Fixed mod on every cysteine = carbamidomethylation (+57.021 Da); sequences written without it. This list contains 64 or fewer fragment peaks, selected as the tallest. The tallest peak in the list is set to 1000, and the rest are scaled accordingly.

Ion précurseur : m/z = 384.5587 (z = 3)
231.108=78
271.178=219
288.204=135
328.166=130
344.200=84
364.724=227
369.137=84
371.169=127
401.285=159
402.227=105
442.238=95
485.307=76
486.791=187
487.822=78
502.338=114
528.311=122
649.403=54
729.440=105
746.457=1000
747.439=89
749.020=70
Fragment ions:
  271.18 y2-NH3+
  288.20 y2+
  364.72 y6-H2O++
  401.29 y3+
  485.31 y4-NH3+
  502.34 y4+
  649.40 y5+
  729.44 y6-NH3+
  746.46 y6+
Top candidate: YNKPFTLLR
Estimated probability: 0.99
Modified residues: none; Calculated mass: 1150.6499 Da; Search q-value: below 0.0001; Measured neutral mass: 1150.654 Da

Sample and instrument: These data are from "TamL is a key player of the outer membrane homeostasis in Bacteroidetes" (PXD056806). Taxonomy: Flavobacterium johnsoniae. Sample conditions: medium: CYE medium. Proteins were subjected to digestion with trypsin. Instrument of acquisition: timsTOF Pro.